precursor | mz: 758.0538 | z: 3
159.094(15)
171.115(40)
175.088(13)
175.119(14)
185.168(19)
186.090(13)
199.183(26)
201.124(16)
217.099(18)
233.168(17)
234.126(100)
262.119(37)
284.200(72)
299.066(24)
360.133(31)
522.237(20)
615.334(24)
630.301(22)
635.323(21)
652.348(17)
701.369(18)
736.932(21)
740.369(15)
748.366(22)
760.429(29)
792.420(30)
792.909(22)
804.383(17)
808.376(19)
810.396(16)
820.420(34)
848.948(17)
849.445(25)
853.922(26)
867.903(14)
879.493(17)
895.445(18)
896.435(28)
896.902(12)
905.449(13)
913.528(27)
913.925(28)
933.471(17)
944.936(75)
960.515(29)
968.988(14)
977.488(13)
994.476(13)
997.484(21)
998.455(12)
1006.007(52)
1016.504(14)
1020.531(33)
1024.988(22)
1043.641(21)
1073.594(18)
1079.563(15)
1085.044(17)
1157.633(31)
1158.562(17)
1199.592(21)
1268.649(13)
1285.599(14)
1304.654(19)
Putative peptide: NFGQELAQVQHSIGQLC[Carbamidomethyl]NTK [fairly high]
Modifications: carbamidomethylation on C17
Molecular formula: C96H154N30O32S
Error: +14.5 ppm
Share of listed intensity explained: 27%
Organism: Homo sapiens
Order not fixed by the main ion series: N1-F2, Q4-E5, L6-H11, I13-Q15, C17-K20
Peak assignments: 234.126 (a2), 262.119 (b2), 522.237 (y4), 635.323 (y5), 748.366 (y13-NH3^2), 810.396 (b15-H2O^2), 848.948 (y15^2), 849.445 (y15^2 isotope), 933.471 (y8), 968.988 (y17-NH3^2), 977.488 (y17^2), 997.484 (y18-NH3^2), 1006.007 (y18^2), 1020.531 (y9)

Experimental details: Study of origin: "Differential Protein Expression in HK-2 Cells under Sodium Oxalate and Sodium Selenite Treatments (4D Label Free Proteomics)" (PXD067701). The sample was sourced from Homo sapiens. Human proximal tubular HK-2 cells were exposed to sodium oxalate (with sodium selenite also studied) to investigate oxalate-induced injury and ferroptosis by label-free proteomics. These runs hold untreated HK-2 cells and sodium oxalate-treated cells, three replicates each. Experimental condition: strain: HK-2; material: cells. The digestion used trypsin. Data were collected with HCD fragmentation on Q Exactive.